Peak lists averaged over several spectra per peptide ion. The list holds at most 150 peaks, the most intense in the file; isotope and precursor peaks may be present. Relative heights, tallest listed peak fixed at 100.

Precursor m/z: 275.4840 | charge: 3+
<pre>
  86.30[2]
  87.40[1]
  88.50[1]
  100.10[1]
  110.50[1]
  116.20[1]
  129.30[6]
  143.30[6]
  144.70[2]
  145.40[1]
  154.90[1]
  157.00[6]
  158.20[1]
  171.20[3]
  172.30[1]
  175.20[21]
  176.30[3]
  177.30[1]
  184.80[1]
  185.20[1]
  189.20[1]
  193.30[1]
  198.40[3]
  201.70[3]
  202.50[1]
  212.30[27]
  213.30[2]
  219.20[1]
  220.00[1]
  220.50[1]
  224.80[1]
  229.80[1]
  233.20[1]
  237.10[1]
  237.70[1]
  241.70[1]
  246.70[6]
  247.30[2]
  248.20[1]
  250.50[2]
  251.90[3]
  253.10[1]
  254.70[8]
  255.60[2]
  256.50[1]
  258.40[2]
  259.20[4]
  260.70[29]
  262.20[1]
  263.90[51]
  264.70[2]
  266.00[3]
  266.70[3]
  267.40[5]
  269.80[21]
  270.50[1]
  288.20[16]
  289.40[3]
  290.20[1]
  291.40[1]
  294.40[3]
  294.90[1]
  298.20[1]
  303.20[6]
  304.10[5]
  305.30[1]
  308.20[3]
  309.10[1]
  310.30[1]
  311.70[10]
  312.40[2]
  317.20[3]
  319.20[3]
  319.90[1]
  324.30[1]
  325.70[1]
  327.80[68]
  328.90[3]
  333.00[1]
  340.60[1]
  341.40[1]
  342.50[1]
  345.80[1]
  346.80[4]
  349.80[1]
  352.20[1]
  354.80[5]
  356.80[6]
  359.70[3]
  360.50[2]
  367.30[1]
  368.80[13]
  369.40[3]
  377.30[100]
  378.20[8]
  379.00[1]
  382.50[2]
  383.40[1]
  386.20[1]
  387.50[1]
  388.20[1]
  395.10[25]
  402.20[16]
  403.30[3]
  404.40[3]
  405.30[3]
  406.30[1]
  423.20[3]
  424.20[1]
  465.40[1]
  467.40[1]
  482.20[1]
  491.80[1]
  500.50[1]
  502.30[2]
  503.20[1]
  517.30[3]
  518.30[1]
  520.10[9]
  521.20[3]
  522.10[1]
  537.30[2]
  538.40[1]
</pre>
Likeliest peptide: AVHDNLR (prob. 99%)
Molecular formula: C34H57N13O11 | Calculated monoisotopic mass: 823.4300 Da | Intensity explained: 44% | Backbone bonds with an ion: 6 of 6 | Source protein: Pyridoxine 4-dehydrogenase (pdxI, P25906)
Ion assignments: b2 at 171.20, y1 at 175.20, b4++ at 212.30, y2 at 288.20, b3 at 308.20, y5++ at 327.80, y6++ at 377.30, y3 at 402.20, y3 isotope at 403.30, b4 at 423.20, b4 isotope at 424.20, y4 at 517.30, y4 isotope at 518.30

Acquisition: Species: Escherichia coli. Fragmentation technique: CID. Fragments were measured at unit resolution, so match them within 0.5 m/z.